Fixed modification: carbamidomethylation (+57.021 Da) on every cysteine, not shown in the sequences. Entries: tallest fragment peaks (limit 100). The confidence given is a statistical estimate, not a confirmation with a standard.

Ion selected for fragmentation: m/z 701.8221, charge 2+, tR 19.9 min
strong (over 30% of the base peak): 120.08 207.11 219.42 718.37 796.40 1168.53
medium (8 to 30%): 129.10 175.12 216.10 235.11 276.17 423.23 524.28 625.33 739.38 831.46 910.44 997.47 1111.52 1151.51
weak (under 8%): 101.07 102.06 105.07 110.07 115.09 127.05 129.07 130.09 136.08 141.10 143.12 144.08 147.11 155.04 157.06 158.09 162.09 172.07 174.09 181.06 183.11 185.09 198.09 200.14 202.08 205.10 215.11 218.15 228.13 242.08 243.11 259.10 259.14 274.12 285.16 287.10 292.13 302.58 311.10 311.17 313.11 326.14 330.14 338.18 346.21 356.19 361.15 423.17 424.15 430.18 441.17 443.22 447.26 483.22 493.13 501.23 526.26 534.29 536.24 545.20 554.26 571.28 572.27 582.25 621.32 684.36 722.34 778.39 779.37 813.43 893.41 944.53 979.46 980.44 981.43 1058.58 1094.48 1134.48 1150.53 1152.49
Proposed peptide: SFGNSNGNTTFTR
How sure: 99%
Mass error: +1.7 ppm
Intensity explained: 56%
Backbone bonds with an ion: 11 of 12
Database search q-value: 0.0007
Species: Plasmodium falciparum
Assigned peaks:
ion	m/z
immonium F	120.08
internal GN-28	144.08
y1-17	158.09
internal GN	172.07
internal NS-28	174.09
y1	175.12
internal NT-18	198.09
internal NS	202.08
internal FG	205.10
a2	207.11
internal NT	216.10
b2	235.11
internal GNS	259.10
y2-17	259.14
b3-18	274.12
y2	276.17
b3	292.13
y3	423.23
y4	524.28
y5	625.33
y6-17	722.34
y6	739.38
y7-18	778.39
y7-17	779.37
y7	796.40
y8-17	893.41
y8	910.44
y9-18	979.46
y9-17	980.44
y9	997.47
y10-17	1094.48
y10	1111.52
y11-18	1150.53
y11-17	1151.51
y11	1168.53

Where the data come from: Taxonomy: Plasmodium falciparum D10. Experimental condition: strain: D10; material: asexual erythrocytic stage parasites (saponin-isolated); genotype: expressing HA-tagged PfNEDD8; treatment: anti-HA immunoprecipitation; medium: RPMI1640-albumax in human erythrocytes; time: asynchronous culture; extract: anti-HA immunoprecipitate, in-gel trypsin digest. The proteins had been digested by trypsin. Instrument used: Q Exactive HF. Fragmentation used: HCD.